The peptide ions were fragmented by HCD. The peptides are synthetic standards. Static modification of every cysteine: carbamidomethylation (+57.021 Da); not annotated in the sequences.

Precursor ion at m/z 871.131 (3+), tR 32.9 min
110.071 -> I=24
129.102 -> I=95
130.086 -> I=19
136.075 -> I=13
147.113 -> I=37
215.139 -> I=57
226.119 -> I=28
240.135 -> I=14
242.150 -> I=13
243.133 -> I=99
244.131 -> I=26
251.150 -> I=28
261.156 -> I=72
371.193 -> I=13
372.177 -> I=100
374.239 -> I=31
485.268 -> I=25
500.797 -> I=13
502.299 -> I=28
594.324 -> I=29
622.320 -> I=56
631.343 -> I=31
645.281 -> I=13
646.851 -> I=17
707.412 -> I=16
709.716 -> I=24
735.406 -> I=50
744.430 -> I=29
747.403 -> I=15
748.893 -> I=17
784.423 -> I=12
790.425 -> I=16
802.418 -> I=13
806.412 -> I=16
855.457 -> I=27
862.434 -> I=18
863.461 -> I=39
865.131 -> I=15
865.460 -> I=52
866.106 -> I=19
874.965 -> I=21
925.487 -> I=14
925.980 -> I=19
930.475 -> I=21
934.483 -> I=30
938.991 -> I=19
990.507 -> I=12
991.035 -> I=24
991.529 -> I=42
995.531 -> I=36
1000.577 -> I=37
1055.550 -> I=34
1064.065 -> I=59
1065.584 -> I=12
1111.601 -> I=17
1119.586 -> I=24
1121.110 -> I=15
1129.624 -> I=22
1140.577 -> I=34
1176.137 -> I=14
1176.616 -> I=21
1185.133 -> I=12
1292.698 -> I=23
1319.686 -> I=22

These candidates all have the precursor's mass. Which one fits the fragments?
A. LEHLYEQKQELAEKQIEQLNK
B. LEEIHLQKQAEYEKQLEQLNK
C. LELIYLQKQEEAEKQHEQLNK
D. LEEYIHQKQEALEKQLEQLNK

B, peptide LEEIHLQKQAEYEKQLEQLNK. b and y ions matched: 17 for A, 29 for B, 12 for C and 18 for D.

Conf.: secure, 99%
Identified fragments:
immonium H 110.071
y1-H2O 129.102
y1-NH3 130.086
immonium Y 136.075
y1 147.113
a2 215.139
internal LQ 242.150
b2 243.133
y2-NH3 244.131
internal IH 251.150
y2 261.156
internal QLE 371.193
b3 372.177
y3 374.239
b4 485.268
y8++ 500.797
y4 502.299
a5 594.324
b5 622.320
y5 631.343
y10++ 646.851
a6 707.412
b6 735.406
y6 744.430
y18+++ 747.403
y19+++ 790.425
y13-NH3++ 802.418
b13++ 806.412
y7-NH3 855.457
b7 863.461
precursor-H2O+++ 865.131
precursor-NH3+++ 865.460
y14++ 874.965
b15-H2O++ 925.487
b15-NH3++ 925.980
y15-NH3++ 930.475
b15++ 934.483
y15++ 938.991
b16++ 991.035
b16++ isotope 991.529
y16++ 995.531
y8 1000.577
b17++ 1055.550
y17++ 1064.065
y9-H2O 1111.601
b18++ 1119.586
y9 1129.624
b19++ 1176.137
y19-NH3++ 1176.616
y19++ 1185.133
y10 1292.698
b11 1319.686